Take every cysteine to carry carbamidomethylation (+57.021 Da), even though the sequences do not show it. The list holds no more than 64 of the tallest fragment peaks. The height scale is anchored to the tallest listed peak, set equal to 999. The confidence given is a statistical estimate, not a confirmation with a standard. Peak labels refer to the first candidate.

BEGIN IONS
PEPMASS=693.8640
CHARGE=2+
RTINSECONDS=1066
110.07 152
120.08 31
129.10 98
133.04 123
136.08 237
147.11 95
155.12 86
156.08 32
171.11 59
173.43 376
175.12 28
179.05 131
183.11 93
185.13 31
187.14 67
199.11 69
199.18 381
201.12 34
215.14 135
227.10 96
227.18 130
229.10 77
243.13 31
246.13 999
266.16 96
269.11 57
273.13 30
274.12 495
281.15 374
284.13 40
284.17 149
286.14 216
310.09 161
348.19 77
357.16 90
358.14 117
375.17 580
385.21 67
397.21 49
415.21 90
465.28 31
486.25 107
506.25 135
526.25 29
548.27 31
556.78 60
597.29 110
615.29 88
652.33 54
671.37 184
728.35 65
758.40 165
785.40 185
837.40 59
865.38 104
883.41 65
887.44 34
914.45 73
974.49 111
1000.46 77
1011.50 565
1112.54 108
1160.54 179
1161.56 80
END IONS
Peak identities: 129.10 y1-H2O | 147.11 y1 | 199.18 a2 | 227.18 b2 | 671.37 y6 | 758.40 y7 | 887.44 y8 | 974.49 y9 | 1160.54 y11
Match: ILGESESPEQGLK, high
Share of listed intensity explained: 15%; Observed mass: 1385.713 Da

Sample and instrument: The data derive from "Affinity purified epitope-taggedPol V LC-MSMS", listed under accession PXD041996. The sample was sourced from Arabidopsis thaliana. Experimental condition: strain: T87 cell line; material: cultured cells; genotype: stably expressing 3xFLAG-10xHis-NRPE1 and GFP; extract: anti-FLAG affinity purified Pol V complex; medium: JPL3 medium. Digestion enzyme: trypsin. The peptide ions were fragmented by HCD; the mass spectrometer was Q Exactive.